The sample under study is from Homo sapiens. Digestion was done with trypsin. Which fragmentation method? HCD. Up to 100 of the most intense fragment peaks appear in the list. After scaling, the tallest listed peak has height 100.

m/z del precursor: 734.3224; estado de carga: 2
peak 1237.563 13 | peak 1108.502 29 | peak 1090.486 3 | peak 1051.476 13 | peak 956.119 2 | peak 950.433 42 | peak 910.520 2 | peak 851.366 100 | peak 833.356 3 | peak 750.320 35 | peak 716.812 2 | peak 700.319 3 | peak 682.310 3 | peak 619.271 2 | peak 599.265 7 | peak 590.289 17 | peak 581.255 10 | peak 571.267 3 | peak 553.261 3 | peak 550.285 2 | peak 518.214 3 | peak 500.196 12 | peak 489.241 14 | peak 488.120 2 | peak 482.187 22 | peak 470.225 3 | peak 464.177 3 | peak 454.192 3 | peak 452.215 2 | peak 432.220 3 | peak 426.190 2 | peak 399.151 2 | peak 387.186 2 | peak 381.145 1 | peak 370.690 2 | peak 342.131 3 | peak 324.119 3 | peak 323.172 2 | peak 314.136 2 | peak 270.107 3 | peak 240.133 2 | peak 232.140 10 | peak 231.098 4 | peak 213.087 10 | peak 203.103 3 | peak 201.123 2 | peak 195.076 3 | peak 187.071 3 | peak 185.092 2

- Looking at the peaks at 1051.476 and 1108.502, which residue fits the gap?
  Gap of 57.026 observed, consistent with residue mass 57.021 for glycine (G).

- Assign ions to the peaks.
  187.07 internal EG | 201.12 internal TV | 203.10 a2 | 213.09 b2-H2O | 231.10 b2 | 232.14 y2 | 342.13 b3-H2O | 387.19 internal EGTV | 399.15 b4-H2O | 426.19 y8(2+) | 432.22 y4 | 489.24 y5 | 500.20 b5-H2O | 518.21 b5 | 590.29 y6 | 599.27 b6-H2O | 619.27 y12(2+) | 700.32 b7-H2O | 750.32 y7 | 833.36 y8-H2O | 851.37 y8 | 950.43 y9 | 1051.48 y10 | 1090.49 y11-H2O | 1108.50 y11

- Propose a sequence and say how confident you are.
  ETEGTVTC(+57.02)TGAEGR (confident, 99%)

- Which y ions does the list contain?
  y2, y4, y5, y6, y7, y8, y9, y10, y11 and y12.

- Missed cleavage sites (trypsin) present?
  Zero.